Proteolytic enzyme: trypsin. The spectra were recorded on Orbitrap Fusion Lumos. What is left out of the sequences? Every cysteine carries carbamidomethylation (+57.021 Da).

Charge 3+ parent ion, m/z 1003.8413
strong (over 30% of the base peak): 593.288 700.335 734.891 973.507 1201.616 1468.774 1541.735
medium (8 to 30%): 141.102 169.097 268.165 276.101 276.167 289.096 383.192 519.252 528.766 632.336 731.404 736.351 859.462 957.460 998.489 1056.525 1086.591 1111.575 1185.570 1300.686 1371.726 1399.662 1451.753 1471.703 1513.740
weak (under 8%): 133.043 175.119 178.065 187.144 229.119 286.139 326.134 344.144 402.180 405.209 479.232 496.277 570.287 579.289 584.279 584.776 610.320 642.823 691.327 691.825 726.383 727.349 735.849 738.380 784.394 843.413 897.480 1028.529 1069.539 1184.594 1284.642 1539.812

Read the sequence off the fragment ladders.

From precursor m/z 1003.8413 and charge 3+, the neutral mass comes to 3008.502 Da.

y series read C-terminus first; origin at water plus a proton (19.018):
y1 175.119: +156.101 = R
y2 276.167: +101.048 = T
y3 405.209: +129.042 = E
y4 519.252: +114.043 = N
y5 632.336: +113.084 = L/I
y6 731.404: +99.068 = V
y7 859.462: +128.058 = Q
y8 973.507: +114.045 = N
y9 1086.591: +113.084 = L/I
y10 1201.616: +115.025 = D
y11 1300.686: +99.070 = V
y12 1371.726: +71.040 = A
y13 1468.774: +97.048 = P
y14 1539.812: +71.038 = A
Last y -> MH+ (whole peptide): 1469.70 = an open gap

b series, N-terminal residue first, counted from a proton (1.007):
b2 289.096: +288.089 = possibly C(+57.02) + Q (order not shown)
b3 402.180: +113.084 = L/I
b(n) 843.413: +441.233 = an open gap
b(n) 957.460: +114.047 = N
b(n) 1056.525: +99.065 = V
b(n) 1185.570: +129.045 = E
b(n) 1284.642: +99.072 = V
b(n) 1399.662: +115.020 = D
b(n) 1541.735: +142.073 = possibly A + A

The complement of y 1539.812 lies 71.04 from b 1399.662: A

Combined: (288.089 Da)L(441.233 Da)NVEVDAAPAVDLNQVLNETR. These steps give only the mass of each gap. Any L could be I.

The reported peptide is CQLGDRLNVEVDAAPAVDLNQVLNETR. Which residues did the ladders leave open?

288.089 = C[Carbamidomethyl]Q (calculated 288.089)
441.233 = GDRL (calculated 441.234)
Peptide mass: 3008.499 Da (calculated).

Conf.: 0.99
Peak identities:
133.043 a1
141.102 internal AP-CO
169.097 internal AP
175.119 y1
229.119 internal VE
268.165 internal PAV
276.167 y2
286.139 internal LGD
289.096 b2
326.134 internal EVD-H2O
344.144 internal EVD
383.192 internal PAVD
402.180 b3
405.209 y3
479.232 b8++
496.277 internal PAVDL
519.252 y4
528.766 b9++
584.279 b10-H2O++
584.776 b10-NH3++
593.288 b10++
610.320 internal PAVDLN
632.336 y5
642.823 b11++
691.327 b12-H2O++
691.825 b12-NH3++
700.335 b12++
726.383 y13-NH3++
731.404 y6
734.891 y13++
735.849 b13++
736.351 b13++ M+1
843.413 b7
859.462 y7
957.460 b8
973.507 y8
1028.529 a9
1056.525 b9
1086.591 y9
1184.594 y10-NH3
1185.570 b10
1201.616 y10
1284.642 b11
1300.686 y11
1371.726 y12
1399.662 b12
1451.753 y13-NH3
1468.774 y13
1513.740 a14
1539.812 y14
1541.735 b14